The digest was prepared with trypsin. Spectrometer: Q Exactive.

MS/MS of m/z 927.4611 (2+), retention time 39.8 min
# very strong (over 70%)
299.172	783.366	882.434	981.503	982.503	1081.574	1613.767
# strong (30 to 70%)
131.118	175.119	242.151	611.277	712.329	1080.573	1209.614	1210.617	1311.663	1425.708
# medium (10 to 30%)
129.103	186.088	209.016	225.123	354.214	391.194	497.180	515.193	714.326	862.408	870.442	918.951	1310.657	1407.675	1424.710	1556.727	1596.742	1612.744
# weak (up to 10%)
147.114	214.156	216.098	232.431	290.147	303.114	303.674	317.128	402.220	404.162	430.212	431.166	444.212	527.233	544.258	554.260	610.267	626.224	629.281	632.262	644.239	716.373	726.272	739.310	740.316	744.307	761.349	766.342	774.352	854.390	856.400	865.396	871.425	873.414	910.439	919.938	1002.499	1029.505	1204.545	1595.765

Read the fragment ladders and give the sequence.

At charge 2+, a precursor m/z of 927.4611 gives a neutral mass of 1852.908 Da.

y ions, from the C-terminus, starting at water plus a proton (19.018):
y1 175.119: +156.101 = R
y2 290.147: +115.028 = D
y3 391.194: +101.047 = T
y4 554.260: +163.066 = Y
y5 611.277: +57.017 = G
y6 712.329: +101.052 = T
y7 783.366: +71.037 = A
y8 882.434: +99.068 = V
y9 981.503: +99.069 = V
y10 1080.573: +99.070 = V
y11 1209.614: +129.041 = E
y12 1310.657: +101.043 = T
y13 1424.710: +114.053 = N
Subtract the last y ion from the whole peptide (MH+): 429.20 = a stretch that the mass alone does not identify

The b ladder begins at 1.007 (a proton) and is read from the N-terminus:
b2 242.151: +241.144 = possibly L/I + Q
b3 299.172: +57.021 = G
b4 430.212: +131.040 = M
b5 544.258: +114.046 = N
b7 774.352: +230.094 = possibly E + T, or M + V
b8 873.414: +99.062 = V

Together the steps give [241.144]GMNTEVVVATGYTDR, with each open stretch written as its mass.

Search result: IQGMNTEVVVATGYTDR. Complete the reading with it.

241.144 Da is IQ, whose residues add up to 241.143.
The peptide's calculated mass is 1852.899 Da.

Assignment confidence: very high
Peak assignments:
* 175.119 = y1 +R
* 290.147 = y2 +D
* 391.194 = y3 +T
* 554.260 = y4 +Y
* 611.277 = y5 +G
* 712.329 = y6 +T
* 783.366 = y7 +A
* 882.434 = y8 +V
* 981.503 = y9 +V
* 1080.573 = y10 +V
* 1209.614 = y11 +E
* 1310.657 = y12 +T
* 1424.710 = y13 +N
* 242.151 = b2 +IQ
* 299.172 = b3 +G
* 430.212 = b4 +M
* 544.258 = b5 +N
* 774.352 = b7 +TE
* 873.414 = b8 +V
* 766.342 = y7-NH3
* 865.396 = y8-NH3
* 1407.675 = y13-NH3
* 862.408 = y16-NH3^2+
* 225.123 = b2-NH3
* 527.233 = b5-NH3
* 856.400 = b8-NH3
* 214.156 = a2
* 402.220 = a4
* 918.951 = prec-NH3^2+
* 186.088 = int QG
* 216.098 = int NT
* 303.114 = int GMN
* 317.128 = int QGM
* 404.162 = int GMNT
* 444.212 = int NTEV
* 982.503 = y9 isotope
* 1081.574 = y10 isotope